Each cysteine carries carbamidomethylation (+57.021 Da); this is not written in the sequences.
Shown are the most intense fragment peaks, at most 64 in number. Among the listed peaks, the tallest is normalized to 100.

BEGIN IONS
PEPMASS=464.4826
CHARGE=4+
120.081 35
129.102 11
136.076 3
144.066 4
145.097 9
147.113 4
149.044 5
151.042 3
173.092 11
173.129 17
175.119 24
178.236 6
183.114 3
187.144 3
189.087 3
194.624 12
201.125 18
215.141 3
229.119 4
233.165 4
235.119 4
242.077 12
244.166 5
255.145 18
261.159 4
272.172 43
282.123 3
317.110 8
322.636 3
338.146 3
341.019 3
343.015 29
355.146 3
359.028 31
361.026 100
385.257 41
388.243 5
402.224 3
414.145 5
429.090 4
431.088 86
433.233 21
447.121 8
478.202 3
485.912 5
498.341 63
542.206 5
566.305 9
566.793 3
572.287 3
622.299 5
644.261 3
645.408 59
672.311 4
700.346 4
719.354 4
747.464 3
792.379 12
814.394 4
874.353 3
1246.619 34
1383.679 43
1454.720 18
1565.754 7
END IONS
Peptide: ATVEAHDTVELWDGRR, 99%
PTMs: none | Mass error: -0.4 ppm | Bonds covered: 8 of 15 | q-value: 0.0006 | From protein: Cation-transporting ATPase (LOC113498179, A0A7E5W062) | Protein positions: 213-228 | Measured neutral mass: 1853.901 Da | Stretches of unproven order: A1-T2, T8-D13, G14-R15
Peaks accounted for:
mz,ion
1383.68,y11
1246.62,y10
175.12,y1
1454.72,y12
194.62,y3²⁺
792.38,y13²⁺
173.09,b2
145.10,a2
566.31,y9²⁺
1565.75,y13-H2O
388.24,y3
244.17,a3
672.31,y5-NH3
719.35,y12-NH3²⁺
338.15,internal-EAH

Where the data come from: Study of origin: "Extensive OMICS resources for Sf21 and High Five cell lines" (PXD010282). The study covers Spodoptera frugiperda and Trichoplusia ni. The sample: strain: High Five; material: cells; extract: tryptic peptides, high pH reversed-phase prefractionated; method: MaxQuant Andromeda peak list, HCD FTMS. For digestion, trypsin was used. Note that fragments of known charge are reported as if singly charged.